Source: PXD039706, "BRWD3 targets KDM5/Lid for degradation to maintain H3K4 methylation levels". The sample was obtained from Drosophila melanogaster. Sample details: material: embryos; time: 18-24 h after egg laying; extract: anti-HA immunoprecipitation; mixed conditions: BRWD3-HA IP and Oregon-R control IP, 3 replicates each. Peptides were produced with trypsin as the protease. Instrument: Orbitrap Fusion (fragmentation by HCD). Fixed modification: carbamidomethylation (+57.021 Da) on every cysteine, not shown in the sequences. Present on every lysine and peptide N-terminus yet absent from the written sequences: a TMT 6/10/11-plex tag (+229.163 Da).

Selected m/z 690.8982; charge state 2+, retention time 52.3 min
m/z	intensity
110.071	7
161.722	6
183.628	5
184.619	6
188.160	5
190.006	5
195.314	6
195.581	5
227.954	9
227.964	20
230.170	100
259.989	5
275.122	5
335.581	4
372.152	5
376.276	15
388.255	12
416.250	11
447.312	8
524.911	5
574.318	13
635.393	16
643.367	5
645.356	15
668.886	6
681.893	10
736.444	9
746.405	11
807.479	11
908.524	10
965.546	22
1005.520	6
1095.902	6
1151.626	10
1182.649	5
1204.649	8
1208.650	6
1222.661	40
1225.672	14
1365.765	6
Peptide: WGTATTSAK 99%
Modified residues: only the fixed ones
Chemical formula: C56[13C]8H103N13[15N]2O18
Precursor error: +0.3 ppm
Intensity explained: 57%
Precursor neutral mass: 1379.782 Da
Marked peaks: intact tag = 230.170 | y1 = 376.276 | a1 = 388.255 | b1 = 416.250 | y2 = 447.312 | b3 = 574.318 | y4 = 635.393 | b4 = 645.356 | precursor-H2O++ = 681.893 | y5 = 736.444 | b5 = 746.405 | y6 = 807.479 | y7 = 908.524 | y8 = 965.546 | b8 = 1005.520